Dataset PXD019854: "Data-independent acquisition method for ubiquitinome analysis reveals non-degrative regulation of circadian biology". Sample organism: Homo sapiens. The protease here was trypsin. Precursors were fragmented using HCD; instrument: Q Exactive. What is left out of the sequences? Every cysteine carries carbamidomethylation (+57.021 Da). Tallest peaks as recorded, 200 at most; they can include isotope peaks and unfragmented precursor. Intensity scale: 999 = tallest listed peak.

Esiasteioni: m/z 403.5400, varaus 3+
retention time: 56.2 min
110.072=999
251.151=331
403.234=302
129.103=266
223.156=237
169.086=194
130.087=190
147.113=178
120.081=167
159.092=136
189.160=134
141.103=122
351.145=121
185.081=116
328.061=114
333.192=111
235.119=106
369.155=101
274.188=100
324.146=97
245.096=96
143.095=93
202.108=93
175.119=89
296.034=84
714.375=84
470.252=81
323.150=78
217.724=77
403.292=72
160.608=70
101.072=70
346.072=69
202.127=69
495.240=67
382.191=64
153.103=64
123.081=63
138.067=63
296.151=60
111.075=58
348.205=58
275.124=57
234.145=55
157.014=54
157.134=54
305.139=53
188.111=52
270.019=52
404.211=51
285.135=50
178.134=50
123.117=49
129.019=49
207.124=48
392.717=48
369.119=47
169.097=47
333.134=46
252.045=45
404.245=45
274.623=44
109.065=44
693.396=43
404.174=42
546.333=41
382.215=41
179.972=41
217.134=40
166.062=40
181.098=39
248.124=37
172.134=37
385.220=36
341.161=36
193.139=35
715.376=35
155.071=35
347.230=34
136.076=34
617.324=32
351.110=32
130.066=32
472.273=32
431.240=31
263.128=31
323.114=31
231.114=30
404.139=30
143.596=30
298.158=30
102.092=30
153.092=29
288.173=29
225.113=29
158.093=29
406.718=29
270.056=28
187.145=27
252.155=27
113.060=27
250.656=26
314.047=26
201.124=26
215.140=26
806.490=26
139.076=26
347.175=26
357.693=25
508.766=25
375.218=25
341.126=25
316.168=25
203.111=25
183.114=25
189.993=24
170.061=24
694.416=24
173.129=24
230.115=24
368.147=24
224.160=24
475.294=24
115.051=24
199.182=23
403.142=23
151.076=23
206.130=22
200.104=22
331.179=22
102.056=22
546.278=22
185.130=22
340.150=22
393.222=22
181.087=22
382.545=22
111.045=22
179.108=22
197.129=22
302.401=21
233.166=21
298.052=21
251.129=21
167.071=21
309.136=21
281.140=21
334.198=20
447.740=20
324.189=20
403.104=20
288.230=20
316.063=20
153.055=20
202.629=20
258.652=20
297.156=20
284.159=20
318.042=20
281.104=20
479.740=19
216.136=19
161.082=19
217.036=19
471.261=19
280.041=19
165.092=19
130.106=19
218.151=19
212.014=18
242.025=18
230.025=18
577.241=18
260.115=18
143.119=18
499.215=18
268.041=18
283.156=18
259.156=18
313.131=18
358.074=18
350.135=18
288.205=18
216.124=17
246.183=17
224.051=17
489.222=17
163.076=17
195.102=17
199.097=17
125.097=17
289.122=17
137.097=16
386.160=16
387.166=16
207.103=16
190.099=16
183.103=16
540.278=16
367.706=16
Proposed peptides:
#1 HLPM[+15.9949]PFHWK (prob. 99%)
Molecular formula: C59H81N15O11S
Monoisotopic mass: 1207.5961 Da
Protein match: Signal transducer and activator of transcription 6 (STAT6, P42226)
Neutral mass: 1207.598 Da
Order taken from the database: H1-L2
Assignments: 110.072 [Imm-H] | 111.075 [Imm-H M+1] | 120.081 [Imm-F] | 129.103 [y1-H2O+] | 130.087 [y1-NH3+] | 130.106 [y1-H2O+ M+1] | 147.113 [y1+] | 159.092 [Imm-W] | 223.156 [a2+] | 224.160 [a2+ M+1] | 248.124 [b4++] | 251.151 [b2+] | 252.155 [b2+ M+1] | 316.168 [y2-NH3+] | 333.192 [y2+] | 334.198 [y2+ M+1] | 348.205 [b3+] | 357.693 [y5++] | 382.191 [int. PFH] | 431.240 [b4-CH4SO+] | 470.252 [y3+] | 479.740 [y7++] | 495.240 [b4+] | 617.324 [y4+] | 714.375 [y5+] | 715.376 [y5+ M+1]